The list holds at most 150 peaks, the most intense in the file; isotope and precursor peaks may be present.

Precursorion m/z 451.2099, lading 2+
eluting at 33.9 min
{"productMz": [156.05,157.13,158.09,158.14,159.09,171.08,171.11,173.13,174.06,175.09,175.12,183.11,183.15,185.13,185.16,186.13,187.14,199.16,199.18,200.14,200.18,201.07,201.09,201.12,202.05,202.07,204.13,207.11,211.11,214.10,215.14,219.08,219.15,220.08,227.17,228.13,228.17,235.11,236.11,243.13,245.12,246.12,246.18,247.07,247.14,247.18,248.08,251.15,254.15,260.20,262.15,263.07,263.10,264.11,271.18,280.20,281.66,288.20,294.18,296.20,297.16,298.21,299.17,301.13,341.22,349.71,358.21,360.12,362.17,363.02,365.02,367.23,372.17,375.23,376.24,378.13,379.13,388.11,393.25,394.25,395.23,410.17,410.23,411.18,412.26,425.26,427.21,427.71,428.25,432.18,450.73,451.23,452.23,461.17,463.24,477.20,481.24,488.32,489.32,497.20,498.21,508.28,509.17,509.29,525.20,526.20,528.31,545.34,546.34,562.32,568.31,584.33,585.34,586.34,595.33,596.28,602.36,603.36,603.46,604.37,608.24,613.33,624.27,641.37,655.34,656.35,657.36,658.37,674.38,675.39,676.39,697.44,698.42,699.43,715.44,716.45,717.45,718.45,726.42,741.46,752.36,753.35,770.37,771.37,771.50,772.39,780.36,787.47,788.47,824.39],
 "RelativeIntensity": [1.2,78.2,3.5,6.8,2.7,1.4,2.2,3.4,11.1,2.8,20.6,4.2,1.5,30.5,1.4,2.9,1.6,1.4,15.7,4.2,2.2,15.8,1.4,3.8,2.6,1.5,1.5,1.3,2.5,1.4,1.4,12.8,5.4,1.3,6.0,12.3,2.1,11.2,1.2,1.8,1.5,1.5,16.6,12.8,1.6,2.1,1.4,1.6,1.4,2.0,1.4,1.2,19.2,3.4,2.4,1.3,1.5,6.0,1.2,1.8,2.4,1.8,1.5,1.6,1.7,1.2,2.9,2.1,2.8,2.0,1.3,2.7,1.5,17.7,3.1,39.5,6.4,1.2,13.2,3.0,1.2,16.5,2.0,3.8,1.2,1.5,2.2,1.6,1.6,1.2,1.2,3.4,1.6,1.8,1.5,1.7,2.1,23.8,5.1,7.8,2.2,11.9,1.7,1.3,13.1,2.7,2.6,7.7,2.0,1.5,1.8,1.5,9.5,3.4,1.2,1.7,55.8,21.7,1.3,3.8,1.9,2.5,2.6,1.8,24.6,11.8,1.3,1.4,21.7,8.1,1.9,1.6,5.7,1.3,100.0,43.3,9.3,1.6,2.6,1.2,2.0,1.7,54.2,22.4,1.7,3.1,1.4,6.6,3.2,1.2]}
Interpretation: MDFDFVK, probability 0.99
PTMs: none | Molecular formula: C42H60N8O12S | Monoisotopic mass: 900.4051 Da | Bond coverage: 5 of 6 | Observed mass: 900.405 Da | Residues the ladder does not order: V6-K7
Marked peaks:
a2 219.08
a2 13C 220.08
y2-H2O 228.17
y2 246.18
b2 247.07
y2 13C 247.18
b2 13C 248.08
y3 393.25
y3 13C 394.25
y4 508.28
b4 509.17
y5 655.34
y5 13C 656.35
y6-H2O 752.36
y6 770.37
y6 13C 771.37
Further peaks fit a co-eluting peptide: AILNLSLR, 2+, precursor 450.29. Ions: y1 175.12, b2 185.13, y2 288.20, b3 298.21, y3 375.23, b4 412.26, y4 488.32, y5 602.36, y6 715.44

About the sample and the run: Species of origin: Nicotiana benthamiana. Sample details: material: leaf; treatment: biotin labelling; time: 2 h; extract: streptavidin enrichment of biotinylated proteins. The proteins underwent trypsin digestion. Spectra were acquired by HCD fragmentation; the instrument was Q Exactive.